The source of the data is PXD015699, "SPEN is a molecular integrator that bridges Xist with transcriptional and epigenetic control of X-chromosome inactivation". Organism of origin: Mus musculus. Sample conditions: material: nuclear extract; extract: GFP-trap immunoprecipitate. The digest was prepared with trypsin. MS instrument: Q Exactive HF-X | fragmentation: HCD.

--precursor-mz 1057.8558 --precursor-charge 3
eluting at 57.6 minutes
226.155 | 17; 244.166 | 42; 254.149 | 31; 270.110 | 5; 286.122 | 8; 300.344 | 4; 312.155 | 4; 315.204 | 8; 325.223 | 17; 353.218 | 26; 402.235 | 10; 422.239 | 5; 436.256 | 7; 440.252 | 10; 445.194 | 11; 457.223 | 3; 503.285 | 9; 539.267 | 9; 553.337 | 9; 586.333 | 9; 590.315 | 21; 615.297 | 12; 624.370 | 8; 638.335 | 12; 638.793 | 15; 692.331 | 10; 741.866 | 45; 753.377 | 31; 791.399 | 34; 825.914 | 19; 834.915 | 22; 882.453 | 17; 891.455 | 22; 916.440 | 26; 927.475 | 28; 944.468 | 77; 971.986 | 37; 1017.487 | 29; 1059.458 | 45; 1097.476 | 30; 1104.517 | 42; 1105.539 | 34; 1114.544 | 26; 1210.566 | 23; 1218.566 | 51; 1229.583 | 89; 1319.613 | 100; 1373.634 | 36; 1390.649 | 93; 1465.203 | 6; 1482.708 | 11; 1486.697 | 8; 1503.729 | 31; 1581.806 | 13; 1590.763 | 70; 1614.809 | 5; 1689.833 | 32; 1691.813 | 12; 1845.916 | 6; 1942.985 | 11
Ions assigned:
- y2-H2O+, 226.16
- y2+, 244.17
- internal-PGV, 254.15
- internal-DPG, 270.11
- internal-PGM, 286.12
- b3-H2O+, 312.16
- y3+, 315.20
- internal-PGVV, 353.22
- y4+, 402.24
- internal-PGVVS, 440.25
- b4+, 445.19
- y5+, 503.29
- internal-PGMPGV, 539.27
- internal-PGVVSL, 553.34
- y6+, 590.32
- b11++, 615.30
- b13++, 692.33
- b14++, 741.87
- y7+, 753.38
- b15++, 791.40
- b16-H2O++, 825.91
- b16++, 834.92
- b17-H2O++, 882.45
- b17++, 891.46
- y8+, 916.44
- b8+, 944.47
- y19++, 971.99
- y9+, 1017.49
- y10+, 1104.52
- y22-H2O++, 1105.54
- y22++, 1114.54
- y11+, 1218.57
- b11+, 1229.58
- y12+, 1319.61
- y13-NH3+, 1373.63
- y13+, 1390.65
- b14+, 1482.71
- y14-NH3+, 1486.70
- y14+, 1503.73
- b15+, 1581.81
- y15+, 1590.76
- y16+, 1689.83
- y18+, 1845.92
- y19+, 1942.99
Candidate sequences:
1. VTEDKKQDPGMPGVVSLATNSTYYSTSAPK (0.99)
Precursor error: +0.4 ppm; From protein: Protein Shroom2 (Shroom2, A2ALU4); Organism: Mus musculus; Neutral mass: 3170.546 Da; Order taken from the database: V1-D4, K5-D8, P9-M11, P29-K30